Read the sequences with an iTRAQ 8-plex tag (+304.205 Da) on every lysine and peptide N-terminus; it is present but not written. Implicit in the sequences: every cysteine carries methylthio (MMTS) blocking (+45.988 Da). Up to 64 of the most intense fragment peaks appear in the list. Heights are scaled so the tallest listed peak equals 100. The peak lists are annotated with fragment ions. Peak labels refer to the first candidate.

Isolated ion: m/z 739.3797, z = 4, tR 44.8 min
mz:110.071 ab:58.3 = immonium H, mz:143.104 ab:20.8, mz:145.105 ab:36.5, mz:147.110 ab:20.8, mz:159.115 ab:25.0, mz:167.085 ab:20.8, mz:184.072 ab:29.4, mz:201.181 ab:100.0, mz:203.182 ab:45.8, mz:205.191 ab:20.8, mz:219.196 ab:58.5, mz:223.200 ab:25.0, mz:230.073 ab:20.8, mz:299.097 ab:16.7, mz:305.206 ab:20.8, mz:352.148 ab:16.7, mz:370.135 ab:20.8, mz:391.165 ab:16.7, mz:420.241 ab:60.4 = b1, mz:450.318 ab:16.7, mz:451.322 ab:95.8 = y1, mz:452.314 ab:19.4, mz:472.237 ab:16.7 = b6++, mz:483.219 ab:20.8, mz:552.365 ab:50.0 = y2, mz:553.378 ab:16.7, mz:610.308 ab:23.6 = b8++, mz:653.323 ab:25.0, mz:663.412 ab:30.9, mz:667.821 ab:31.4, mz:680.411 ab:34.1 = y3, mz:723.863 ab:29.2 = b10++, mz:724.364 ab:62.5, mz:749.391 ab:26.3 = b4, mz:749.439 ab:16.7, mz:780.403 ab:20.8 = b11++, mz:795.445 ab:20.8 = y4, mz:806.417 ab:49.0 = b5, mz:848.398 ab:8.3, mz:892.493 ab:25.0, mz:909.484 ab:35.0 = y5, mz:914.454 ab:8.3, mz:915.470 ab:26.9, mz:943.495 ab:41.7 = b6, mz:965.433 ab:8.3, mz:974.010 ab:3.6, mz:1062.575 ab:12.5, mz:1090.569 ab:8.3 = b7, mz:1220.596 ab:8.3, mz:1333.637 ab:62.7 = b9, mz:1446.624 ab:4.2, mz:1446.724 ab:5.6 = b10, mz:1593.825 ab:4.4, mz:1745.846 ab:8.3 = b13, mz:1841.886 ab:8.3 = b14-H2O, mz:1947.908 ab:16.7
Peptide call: DLTDGHFENILADNSVNDQTK
Conf.: firm
Elemental formula: C112[13C]14H200N34[15N]2O45 | Monoisotopic mass: 2953.4879 Da | Matched intensity: 43% | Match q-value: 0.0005 | From protein: Serpin B5 (SERPINB5, P36952) | Species: Homo sapiens

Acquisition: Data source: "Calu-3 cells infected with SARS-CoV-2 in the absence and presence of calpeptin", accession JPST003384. Taxonomy: Homo sapiens. Experimental condition: strain: Calu-3; material: cells. Enzymatic digestion was performed using trypsin. For these measurements the instrument was TripleTOF 5600.